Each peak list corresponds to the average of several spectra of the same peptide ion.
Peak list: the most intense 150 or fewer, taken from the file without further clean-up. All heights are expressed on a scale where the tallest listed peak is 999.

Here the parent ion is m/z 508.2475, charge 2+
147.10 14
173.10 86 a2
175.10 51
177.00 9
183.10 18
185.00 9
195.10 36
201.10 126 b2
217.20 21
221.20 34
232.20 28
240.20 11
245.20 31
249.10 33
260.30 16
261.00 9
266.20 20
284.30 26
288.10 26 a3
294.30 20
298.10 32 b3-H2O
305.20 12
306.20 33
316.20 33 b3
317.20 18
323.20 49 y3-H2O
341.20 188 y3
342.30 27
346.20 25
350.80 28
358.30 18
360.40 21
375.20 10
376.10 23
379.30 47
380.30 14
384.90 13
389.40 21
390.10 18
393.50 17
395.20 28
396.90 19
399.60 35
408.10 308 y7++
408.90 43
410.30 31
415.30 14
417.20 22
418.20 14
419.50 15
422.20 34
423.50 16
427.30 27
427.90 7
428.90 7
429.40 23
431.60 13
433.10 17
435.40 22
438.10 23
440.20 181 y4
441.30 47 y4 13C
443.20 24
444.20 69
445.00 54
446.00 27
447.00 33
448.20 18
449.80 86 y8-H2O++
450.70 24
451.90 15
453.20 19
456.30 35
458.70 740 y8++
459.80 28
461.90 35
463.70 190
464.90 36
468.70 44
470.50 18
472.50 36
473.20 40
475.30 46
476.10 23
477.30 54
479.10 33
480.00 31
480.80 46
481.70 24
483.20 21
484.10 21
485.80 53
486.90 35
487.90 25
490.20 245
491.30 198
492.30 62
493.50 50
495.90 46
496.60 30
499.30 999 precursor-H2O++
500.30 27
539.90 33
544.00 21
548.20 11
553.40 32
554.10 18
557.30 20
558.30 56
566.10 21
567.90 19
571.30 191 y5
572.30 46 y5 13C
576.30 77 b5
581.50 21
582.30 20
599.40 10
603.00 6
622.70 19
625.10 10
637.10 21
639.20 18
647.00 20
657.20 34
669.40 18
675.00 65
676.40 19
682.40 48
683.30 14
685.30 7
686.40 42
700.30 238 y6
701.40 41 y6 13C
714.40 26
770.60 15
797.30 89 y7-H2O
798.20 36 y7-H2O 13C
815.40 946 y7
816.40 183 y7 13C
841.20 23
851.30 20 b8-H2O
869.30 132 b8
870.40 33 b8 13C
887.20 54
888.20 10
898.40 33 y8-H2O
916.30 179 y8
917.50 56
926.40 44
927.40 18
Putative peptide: VTDEMVGHK [confident]
Chemical formula: C42H70N12O15S; Theoretical neutral mass: 1014.4804 Da; Share of listed intensity explained: 57%; Backbone bonds with an ion: 7 of 8; Source protein: Small ribosomal subunit protein uS19 (rpsS, P0A7U3); Residues: 62-70; Organism: Escherichia coli; Stretches of unproven order: G7-H8

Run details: Organism: Escherichia coli. Fragmentation type: CID. Fragment m/z values are accurate only to about 0.5.